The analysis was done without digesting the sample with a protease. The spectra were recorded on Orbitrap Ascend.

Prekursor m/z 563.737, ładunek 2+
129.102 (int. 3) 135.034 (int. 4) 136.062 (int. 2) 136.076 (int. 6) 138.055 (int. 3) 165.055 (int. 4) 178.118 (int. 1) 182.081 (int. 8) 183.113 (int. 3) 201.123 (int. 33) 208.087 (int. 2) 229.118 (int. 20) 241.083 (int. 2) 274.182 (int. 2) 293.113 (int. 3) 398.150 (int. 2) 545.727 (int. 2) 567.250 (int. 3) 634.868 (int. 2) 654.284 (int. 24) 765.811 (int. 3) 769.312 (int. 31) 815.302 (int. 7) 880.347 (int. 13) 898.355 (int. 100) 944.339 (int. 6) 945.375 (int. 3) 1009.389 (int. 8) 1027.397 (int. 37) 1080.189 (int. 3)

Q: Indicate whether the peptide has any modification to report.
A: None to report.

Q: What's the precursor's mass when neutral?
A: Neutral mass: 1125.459 Da; formula: (m/z − 1.00728) × 2.

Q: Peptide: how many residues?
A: It has 9 residues.

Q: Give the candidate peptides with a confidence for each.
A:
1. VEEDSNRDY (prob. 0.99)

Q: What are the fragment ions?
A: 136.076 (imm(Y)), 182.081 (y1), 201.123 (a2), 229.118 (b2), 567.250 (y4), 654.284 (y5), 769.312 (y6), 880.347 (y7-H2O), 898.355 (y7), 1009.389 (y8-H2O), 1027.397 (y8)

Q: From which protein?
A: Protein phosphatase 1 regulatory subunit 12B (PPP1R12B, O60237), residues 874 to 882.